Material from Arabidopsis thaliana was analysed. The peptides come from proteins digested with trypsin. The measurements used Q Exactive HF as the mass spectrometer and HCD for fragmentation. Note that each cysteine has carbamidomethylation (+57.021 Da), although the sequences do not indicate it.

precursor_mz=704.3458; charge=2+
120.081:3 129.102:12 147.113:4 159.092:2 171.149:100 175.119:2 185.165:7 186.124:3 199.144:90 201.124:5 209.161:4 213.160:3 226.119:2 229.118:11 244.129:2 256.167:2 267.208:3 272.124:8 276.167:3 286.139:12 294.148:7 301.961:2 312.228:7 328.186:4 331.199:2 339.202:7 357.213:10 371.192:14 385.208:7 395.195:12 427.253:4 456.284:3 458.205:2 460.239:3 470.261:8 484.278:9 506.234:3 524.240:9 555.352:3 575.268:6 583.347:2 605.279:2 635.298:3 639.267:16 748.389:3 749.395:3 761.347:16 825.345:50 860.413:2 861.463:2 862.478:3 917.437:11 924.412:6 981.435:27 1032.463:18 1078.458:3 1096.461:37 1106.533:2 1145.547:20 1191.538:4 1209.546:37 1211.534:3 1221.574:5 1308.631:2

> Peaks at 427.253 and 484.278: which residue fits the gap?
The gap comes to 57.025. The residue that fits is glycine (G), residue mass 57.021.

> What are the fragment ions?
y1 +K 147.113 | y2 +M(ox) 294.148 | y3 +T 395.195 | y4 +E 524.240 | y5 +D 639.267 | y6 +W 825.345 | y7 +V 924.412 | y8 +G 981.435 | y9 +D 1096.461 | y10 +I 1209.546 | y10^2 605.279 | b2 +VV 199.144 | b3 +I 312.228 | b4 +D 427.253 | b5 +G 484.278 | b6 +V 583.347 | y1-H2O 129.102 | y3-CH4SO 331.199 | y4-CH4SO 460.239 | y4-H2O 506.234 | y5-CH4SO 575.268 | y6-CH4SO 761.347 | y7-CH4SO 860.413 | y8-CH4SO 917.437 | y9-CH4SO 1032.463 | y9-H2O 1078.458 | y10-CH4SO 1145.547 | y10-H2O 1191.538 | a2 171.149 | a5 456.284 | a6 555.352 | VI-CO internal 185.165 | ID-CO internal 201.124 | VI internal 213.160 | ID internal 229.118 | DGV internal 272.124 | IDG internal 286.139 | VID internal 328.186 | VIDG internal 385.208 | DGVW internal 458.205 | immonium W 159.092

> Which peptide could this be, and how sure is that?
VVIDGVWDETM(ox)K [very strong, 99%]

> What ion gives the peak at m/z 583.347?
The annotation at m/z 583.347 is b6, which stands for the first 6 residues (VVIDGV), charge 1+.